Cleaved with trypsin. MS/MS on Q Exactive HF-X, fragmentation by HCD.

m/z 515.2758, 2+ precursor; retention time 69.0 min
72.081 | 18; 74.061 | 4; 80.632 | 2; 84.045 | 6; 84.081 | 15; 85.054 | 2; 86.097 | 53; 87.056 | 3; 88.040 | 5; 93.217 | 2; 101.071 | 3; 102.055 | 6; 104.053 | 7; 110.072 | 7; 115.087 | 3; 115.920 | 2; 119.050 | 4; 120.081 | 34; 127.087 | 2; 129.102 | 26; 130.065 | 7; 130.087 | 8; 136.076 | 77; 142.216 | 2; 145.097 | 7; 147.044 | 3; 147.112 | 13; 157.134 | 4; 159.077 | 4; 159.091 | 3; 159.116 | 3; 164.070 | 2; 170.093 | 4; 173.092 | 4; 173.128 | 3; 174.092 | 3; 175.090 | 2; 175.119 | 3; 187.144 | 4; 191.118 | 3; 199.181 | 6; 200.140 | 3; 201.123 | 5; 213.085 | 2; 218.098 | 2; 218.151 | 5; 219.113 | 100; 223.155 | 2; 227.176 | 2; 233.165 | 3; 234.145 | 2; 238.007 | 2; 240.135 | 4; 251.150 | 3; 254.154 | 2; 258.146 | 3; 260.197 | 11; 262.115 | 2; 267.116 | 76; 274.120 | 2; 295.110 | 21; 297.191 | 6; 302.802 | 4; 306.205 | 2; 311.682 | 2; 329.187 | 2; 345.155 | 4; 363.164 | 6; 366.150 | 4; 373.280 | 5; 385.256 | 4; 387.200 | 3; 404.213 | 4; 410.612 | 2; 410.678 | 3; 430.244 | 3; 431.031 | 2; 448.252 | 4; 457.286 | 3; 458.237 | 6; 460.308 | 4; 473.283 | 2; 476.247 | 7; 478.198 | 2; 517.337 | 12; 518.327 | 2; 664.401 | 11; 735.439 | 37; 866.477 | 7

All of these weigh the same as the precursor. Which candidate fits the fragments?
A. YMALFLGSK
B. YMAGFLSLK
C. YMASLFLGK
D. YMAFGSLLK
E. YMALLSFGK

D fits best. Matched ions (b and y): 7 for A, 8 for B, 6 for C, 10 for D and 6 for E.

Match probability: 0.99
Assigned peaks:
147.11: y1 +K
260.20: y2 +L
373.28: y3 +L
460.31: y4 +S
517.34: y5 +G
664.40: y6 +F
735.44: y7 +A
866.48: y8 +M
295.11: b2 +YM
366.15: b3 +A
129.10: y1-H2O
130.09: y1-NH3
267.12: a2
173.13: int(SL-CO)
191.12: int(AF-CO)
199.18: int(LL-CO)
201.12: int(SL)
219.11: int(AF)
227.18: int(LL)
240.14: int(GSL-H2O)
258.15: int(GSL)
363.16: int(AFGS)
84.08: Imm-K-NH3
86.10: Imm-L/I
104.05: Imm-M
120.08: Imm-F
136.08: Imm-Y